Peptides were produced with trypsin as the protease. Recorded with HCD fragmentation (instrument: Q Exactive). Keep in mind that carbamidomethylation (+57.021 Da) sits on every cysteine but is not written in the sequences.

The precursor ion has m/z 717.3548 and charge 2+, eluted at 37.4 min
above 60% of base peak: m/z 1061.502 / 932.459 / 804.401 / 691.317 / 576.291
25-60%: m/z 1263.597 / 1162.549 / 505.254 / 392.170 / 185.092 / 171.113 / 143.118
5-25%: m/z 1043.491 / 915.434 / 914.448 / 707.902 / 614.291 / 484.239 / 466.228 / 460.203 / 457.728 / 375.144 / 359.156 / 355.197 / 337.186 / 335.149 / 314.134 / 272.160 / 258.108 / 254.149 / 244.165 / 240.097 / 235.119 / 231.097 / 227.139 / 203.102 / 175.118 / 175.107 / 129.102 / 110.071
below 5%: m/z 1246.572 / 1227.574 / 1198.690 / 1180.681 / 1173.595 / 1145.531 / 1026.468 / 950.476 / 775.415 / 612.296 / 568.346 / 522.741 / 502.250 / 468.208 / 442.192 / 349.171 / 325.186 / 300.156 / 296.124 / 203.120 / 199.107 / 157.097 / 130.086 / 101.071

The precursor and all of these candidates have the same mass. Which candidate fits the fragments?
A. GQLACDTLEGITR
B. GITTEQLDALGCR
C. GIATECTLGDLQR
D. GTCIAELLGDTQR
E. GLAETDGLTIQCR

Candidate B.

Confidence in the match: confident
Explained peaks:
imm Q 101.071
a2 143.118
b2 171.113
int TT-CO 175.107
y1 175.118
int TT-H2O 185.092
int TT 203.102
int TE 231.097
int EQ-H2O 240.097
a3 244.165
b3-H2O 254.149
int EQ 258.108
b3 272.160
int LDA 300.156
y2 335.149
b4-H2O 355.197
int TEQ 359.156
y3-NH3 375.144
y3 392.170
y8-H2O²⁺ 457.728
int TTEQ 460.203
b5-H2O 484.239
b5 502.250
y4 505.254
y9-NH3²⁺ 522.741
y5 576.291
b6-H2O 612.296
y6 691.317
y7 804.401
y8-H2O 914.448
y8-NH3 915.434
y8 932.459
y9-H2O 1043.491
y9 1061.502
y10-NH3 1145.531
y10 1162.549
y11-NH3 1246.572
y11 1263.597